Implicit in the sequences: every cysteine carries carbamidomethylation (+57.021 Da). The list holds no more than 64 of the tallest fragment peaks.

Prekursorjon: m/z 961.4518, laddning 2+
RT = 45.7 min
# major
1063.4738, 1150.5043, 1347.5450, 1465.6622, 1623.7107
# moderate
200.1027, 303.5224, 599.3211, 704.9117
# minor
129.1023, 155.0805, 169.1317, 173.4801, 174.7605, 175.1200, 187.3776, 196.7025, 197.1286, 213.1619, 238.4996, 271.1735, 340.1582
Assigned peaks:
y1: 175.1200
y10: 1063.4738
y11: 1150.5043
y14: 1465.6622
y16: 1623.7107
b3: 200.1027
Possible peptides: {"GAAVSASDISAAMASEAEQR": "90%"}
Modifications: none | Share of listed intensity explained: 69% | Backbone bonds with an ion: 6 of 19 | Protein match: Magnesium-protoporphyrin IX methyltransferase C-terminal domain-containing protein (CHLRE_12g498550v5, A8JGJ6) | Residues the ladder does not order: G1-A3, S5-A6, S7-I9, A11-Q19

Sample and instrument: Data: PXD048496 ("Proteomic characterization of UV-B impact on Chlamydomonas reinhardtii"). Organism of origin: Chlamydomonas reinhardtii. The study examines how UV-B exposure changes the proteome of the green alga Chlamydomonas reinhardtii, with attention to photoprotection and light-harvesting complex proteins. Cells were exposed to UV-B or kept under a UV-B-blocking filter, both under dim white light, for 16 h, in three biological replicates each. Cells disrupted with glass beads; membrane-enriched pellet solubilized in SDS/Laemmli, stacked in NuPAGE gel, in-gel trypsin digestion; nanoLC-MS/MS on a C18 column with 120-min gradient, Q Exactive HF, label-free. Sample conditions: material: cells, membrane-enriched pellet; treatment: control (UV-B blocked); time: 16 h; medium: High Salt Medium. The digesting enzyme was trypsin. Which instrument? Q Exactive HF.